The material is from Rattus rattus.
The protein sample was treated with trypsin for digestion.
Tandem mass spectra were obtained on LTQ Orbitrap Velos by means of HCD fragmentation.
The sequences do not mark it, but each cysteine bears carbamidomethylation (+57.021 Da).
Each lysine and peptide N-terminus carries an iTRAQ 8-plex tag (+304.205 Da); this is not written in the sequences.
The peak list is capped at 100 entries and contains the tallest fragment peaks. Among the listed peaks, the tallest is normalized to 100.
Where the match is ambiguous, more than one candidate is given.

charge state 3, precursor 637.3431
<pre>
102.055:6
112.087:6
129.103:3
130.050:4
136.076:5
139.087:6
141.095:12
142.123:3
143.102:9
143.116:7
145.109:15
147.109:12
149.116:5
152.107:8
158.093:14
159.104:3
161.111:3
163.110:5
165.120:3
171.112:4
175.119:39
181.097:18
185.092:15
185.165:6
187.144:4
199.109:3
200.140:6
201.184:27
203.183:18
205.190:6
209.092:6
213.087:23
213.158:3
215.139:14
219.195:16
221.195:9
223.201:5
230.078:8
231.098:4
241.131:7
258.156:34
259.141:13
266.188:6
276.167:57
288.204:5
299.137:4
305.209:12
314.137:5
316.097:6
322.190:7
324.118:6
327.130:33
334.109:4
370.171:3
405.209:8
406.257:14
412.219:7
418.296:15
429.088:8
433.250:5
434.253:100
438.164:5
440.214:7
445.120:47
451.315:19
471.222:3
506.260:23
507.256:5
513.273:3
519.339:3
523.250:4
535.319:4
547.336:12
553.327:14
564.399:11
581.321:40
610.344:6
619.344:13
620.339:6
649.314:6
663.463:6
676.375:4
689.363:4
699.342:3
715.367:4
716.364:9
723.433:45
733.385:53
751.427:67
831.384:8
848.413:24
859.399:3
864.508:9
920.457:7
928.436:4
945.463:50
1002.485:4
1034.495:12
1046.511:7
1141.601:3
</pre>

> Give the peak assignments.
175.119 -> y1 +R, 276.167 -> y2 +T, 405.209 -> y3 +E, 506.260 -> y4 +T, 619.344 -> y5 +L, 733.385 -> y6 +N, 848.413 -> y7 +D, 945.463 -> y8 +P, 1046.511 -> y9 +T, 434.253 -> b1 +E, 581.321 -> b2 +F, 751.427 -> b4 +GI, 864.508 -> b5 +L, 158.093 -> y1-NH3, 258.156 -> y2-H2O, 259.141 -> y2-NH3, 715.367 -> y6-H2O, 716.364 -> y6-NH3, 831.384 -> y7-NH3, 928.436 -> y8-NH3, 1141.601 -> y10-H2O, 620.339 -> b3-H2O, 406.257 -> a1, 553.327 -> a2, 610.344 -> a3, 723.433 -> a4, 143.116 -> internal GI-CO, 171.112 -> internal GI, 181.097 -> internal TP-H2O, 185.092 -> internal PD-CO, 187.144 -> internal LT-CO, 199.109 -> internal TP, 213.087 -> internal PD, 215.139 -> internal LT, 230.078 -> internal DN, 231.098 -> internal TE, 314.137 -> internal TPD, 327.130 -> internal PDN, 440.214 -> internal PDNL, 102.055 -> Imm-E, 112.087 -> Imm-R-NH3, 305.209 -> tag ion, 507.256 -> y4+i

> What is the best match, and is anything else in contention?
EFGILTPDNLTETR
Confidence in the match: 0.99